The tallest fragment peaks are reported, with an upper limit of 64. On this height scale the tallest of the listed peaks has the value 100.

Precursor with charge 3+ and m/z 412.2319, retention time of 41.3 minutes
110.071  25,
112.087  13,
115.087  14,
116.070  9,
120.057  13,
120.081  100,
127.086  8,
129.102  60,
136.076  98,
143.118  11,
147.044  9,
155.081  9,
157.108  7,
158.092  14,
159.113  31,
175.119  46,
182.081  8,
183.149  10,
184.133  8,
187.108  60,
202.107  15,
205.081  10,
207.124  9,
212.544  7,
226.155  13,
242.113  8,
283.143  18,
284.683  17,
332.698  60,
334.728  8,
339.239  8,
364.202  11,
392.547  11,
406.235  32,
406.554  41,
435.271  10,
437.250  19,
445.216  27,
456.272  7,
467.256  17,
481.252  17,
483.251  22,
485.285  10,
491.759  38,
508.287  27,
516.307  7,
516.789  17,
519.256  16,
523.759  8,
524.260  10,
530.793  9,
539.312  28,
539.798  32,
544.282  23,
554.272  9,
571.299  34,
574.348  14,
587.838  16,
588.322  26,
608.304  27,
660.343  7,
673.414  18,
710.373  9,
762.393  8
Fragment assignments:
112.087 Imm-R-NH3
127.086 b2-NH3^2
136.076 Imm-Y
157.108 y1-H2O
158.092 y1-NH3
175.119 y1
332.698 y5^2
364.202 b5^2
406.554 p-NH3^3
437.250 y3
456.272 b3
481.252 b7^2
483.251 y7^2
508.287 y4
530.793 b8^2
539.798 y8^2
554.272 b4-NH3
571.299 b4
710.373 b5-NH3
762.393 y6-NH3
First choice: RLWDRAYVR
Confidence: 0.99
Calculated mass: 1233.6731 Da
Precursor error: +0.6 ppm
Matched intensity: 37%
Bonds covered: 8 of 8
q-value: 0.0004
From protein: Reticulophagy regulator 3 (RETREG3, Q86VR2)
Precursor neutral mass: 1233.674 Da
Order taken from the database: none

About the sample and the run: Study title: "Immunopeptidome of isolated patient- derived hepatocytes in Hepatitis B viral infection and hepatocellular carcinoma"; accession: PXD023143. Organism: Homo sapiens. No enzymatic digestion preceded the measurement of these peptides. Run on Orbitrap Fusion Lumos, fragmented with HCD.